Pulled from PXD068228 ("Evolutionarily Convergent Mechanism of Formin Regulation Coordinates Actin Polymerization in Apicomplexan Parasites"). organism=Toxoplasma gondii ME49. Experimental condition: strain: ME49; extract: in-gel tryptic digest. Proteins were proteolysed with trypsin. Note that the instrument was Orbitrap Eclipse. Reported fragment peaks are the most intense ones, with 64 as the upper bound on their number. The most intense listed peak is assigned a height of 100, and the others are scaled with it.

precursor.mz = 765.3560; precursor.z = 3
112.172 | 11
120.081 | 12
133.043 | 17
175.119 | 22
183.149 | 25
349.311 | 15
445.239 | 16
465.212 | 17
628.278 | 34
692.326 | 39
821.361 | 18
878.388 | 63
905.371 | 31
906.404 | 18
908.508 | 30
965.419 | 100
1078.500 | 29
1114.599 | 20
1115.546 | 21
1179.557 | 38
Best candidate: EPAGQYVC(cam)PLTLSGEASETER (confidence 0.90)
PTMs: carbamidomethylation on C8; Formula: C96H152N26O37S; Backbone bonds with an ion: 8 of 20; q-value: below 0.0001; Protein match: Membrane protein, putative (TGME49_310000, A0A125YM56); Organism: Toxoplasma gondii; Precursor neutral mass: 2293.046 Da
Marked peaks: y9 = 965.419, y8 = 878.388, y6 = 692.326, y11 = 1179.557, b6-H2O = 628.278, b8 = 905.371, y10 = 1078.500, y1 = 175.119, y7 = 821.361, b5-H2O = 465.212, imm C(cam) = 133.043